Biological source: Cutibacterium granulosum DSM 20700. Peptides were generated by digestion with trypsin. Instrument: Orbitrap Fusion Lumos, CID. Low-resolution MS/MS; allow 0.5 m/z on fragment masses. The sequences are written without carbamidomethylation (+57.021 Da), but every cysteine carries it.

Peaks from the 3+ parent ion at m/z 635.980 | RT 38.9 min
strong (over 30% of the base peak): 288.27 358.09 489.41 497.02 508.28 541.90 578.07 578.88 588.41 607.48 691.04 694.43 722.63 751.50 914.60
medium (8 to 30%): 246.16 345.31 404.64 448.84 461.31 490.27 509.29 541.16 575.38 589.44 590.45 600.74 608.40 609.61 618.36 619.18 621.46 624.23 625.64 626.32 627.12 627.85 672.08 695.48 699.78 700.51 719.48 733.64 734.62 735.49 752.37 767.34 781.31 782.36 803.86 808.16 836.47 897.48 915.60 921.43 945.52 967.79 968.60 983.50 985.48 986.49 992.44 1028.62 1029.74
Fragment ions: 246.16 -> y_2 | 345.31 -> y_3 | 461.31 -> b_8(2+) | 497.02 -> b_9(2+) | 508.28 -> y_4 | 509.29 -> y_4 13C | 607.48 -> y_5 | 691.04 -> b_13-H2O(2+) | 694.43 -> y_6 | 695.48 -> y_6 13C | 751.50 -> y_7 | 752.37 -> y_7 13C | 914.60 -> y_8 | 915.60 -> y_8 13C | 921.43 -> b_8
Putative IDs: {"KDM(ox)AM(ox)QAIAYGSVYVAR": "99%"}
Chemical formula: C82H132N22O26S2; Theoretical neutral mass: 1904.9125 Da; Bond coverage: 8 of 16; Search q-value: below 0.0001; Order not fixed by the main ion series: K1-I8, A16-R17